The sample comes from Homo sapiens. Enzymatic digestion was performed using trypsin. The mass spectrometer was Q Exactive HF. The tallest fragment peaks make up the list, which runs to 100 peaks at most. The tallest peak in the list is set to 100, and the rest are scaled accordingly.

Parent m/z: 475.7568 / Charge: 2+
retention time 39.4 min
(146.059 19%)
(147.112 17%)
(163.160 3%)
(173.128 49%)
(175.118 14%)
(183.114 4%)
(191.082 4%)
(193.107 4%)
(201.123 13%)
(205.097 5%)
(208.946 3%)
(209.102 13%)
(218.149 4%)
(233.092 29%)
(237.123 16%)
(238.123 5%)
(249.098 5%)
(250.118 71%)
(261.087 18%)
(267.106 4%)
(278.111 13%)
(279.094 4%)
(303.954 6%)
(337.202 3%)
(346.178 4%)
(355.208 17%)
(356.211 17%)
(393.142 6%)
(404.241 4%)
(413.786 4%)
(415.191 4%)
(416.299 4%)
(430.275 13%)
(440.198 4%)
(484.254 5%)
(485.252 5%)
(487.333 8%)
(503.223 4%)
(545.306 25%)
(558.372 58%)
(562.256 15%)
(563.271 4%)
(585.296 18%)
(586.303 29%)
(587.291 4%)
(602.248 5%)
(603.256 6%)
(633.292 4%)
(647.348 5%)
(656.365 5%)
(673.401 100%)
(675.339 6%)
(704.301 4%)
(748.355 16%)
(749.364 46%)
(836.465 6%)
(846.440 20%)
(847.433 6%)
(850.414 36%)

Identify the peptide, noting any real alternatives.
NYDAALRK - very high, 99%

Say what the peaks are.
- 147.112: y1
- 416.299: y3
- 487.333: y4
- 558.372: y5
- 673.401: y6
- 337.202: y6 2+
- 836.465: y7
- 278.111: b2
- 393.142: b3
- 656.365: y6-NH3
- 261.087: b2-NH3
- 250.118: a2

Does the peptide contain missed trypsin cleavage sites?
Yes: after R7 (1 in all).

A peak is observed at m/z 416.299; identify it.
The identity of the m/z 416.299 peak is y3: the last 3 residues (LRK), charge 1+.

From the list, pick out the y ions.
y1, y3, y4, y5, y6 and y7.

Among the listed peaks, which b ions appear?
b2 and b3.